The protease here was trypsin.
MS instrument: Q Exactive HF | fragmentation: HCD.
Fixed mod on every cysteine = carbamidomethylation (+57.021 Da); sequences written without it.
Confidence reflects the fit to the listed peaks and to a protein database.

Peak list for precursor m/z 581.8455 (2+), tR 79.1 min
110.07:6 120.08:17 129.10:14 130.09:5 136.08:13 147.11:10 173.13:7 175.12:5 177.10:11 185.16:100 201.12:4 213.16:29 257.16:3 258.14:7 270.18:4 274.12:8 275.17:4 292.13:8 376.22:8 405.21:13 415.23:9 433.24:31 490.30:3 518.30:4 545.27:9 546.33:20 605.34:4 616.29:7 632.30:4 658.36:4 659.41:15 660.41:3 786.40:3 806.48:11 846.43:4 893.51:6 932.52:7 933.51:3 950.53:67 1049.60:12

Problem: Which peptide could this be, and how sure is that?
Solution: IVGSFLIGTQK (0.99)

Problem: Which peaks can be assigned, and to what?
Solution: 185.16 a_2, 950.53 y_9, 433.24 y_4, 213.16 b_2, 546.33 y_5, 120.08 F immonium, 659.41 y_6, 129.10 y_1-H2O, 405.21 int GSFL, 1049.60 y_10, 806.48 y_7, 147.11 y_1, 415.23 y_4-H2O, 274.12 int GSF-H2O, 292.13 int GSF, 376.22 y_3, 932.52 y_9-H2O, 258.14 y_2-NH3, 893.51 y_8, 130.09 y_1-NH3, 270.18 b_3, 275.17 y_2, 933.51 y_9-NH3, 257.16 y_2-H2O

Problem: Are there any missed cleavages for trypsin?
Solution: It has none.

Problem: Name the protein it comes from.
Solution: Acetyl-CoA hydrolase (GEV33_013200, A0A8J6H0N2), residues 863 to 873.

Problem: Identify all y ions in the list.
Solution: y1, y2, y3, y4, y5, y6, y7, y8, y9 and y10.